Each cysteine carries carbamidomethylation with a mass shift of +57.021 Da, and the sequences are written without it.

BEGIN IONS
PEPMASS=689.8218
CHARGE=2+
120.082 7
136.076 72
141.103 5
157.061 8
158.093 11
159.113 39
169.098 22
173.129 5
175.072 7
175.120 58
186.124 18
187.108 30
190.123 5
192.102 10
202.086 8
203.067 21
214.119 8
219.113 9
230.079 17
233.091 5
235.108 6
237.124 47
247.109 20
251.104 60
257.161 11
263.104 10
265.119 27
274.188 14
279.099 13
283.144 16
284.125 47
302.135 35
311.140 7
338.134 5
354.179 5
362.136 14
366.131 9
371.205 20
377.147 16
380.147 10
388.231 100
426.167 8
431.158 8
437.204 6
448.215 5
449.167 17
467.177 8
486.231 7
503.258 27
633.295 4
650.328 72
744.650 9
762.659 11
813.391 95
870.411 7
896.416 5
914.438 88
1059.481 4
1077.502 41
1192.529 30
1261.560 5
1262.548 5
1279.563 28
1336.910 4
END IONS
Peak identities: 175.120 y_1+ +R; 274.188 y_2+ +V; 388.231 y_3+ +N; 503.258 y_4+ +D; 650.328 y_5+ +F; 813.391 y_6+ +Y; 914.438 y_7+ +T; 1077.502 y_8+ +Y; 1192.529 y_9+ +D; 1279.563 y_10+ +S; 187.108 b_2+ +VS; 302.135 b_3+ +D; 158.093 y_1-NH3+; 257.161 y_2-NH3+; 371.205 y_3-NH3+; 486.231 y_4-NH3+; 633.295 y_5-NH3+; 1261.560 y_10-H2O+; 169.098 b_2-H2O+; 284.125 b_3-H2O+; 159.113 a_2+; 175.072 SD-CO internal; 186.124 NV-CO internal; 203.067 SD internal; 214.119 NV internal; 230.079 DN internal; 235.108 FD-CO internal; 237.124 YT-CO internal; 247.109 YT-H2O internal; 251.104 DY-CO internal; 263.104 FD internal; 265.119 YT internal; 279.099 DY internal; 283.144 YF-CO internal; 311.140 YF internal; 362.136 DYT-H2O internal; 366.131 SDY internal; 377.147 FDN internal; 380.147 DYT internal; 426.167 YFD internal; 467.177 SDYT internal; 120.082 immonium F; 136.076 immonium Y
Sequences that fit:
1. VSDYTYFDNVR (prob. 99%)
Error: +6.5 ppm; Matched intensity: 89%; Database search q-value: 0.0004; Source protein: Uncharacterized protein (MGAL_10B064201, A0A8B6GK39); Species: Mytilus galloprovincialis; Precursor neutral mass: 1377.629 Da; Residues whose order the peaks leave open: none

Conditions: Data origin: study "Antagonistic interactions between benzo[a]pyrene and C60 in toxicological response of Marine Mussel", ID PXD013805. The sample was taken from Mytilus galloprovincialis. Recorded for this sample: material: digestive gland. Digestion enzyme: trypsin. The instrument used was LTQ Orbitrap Velos.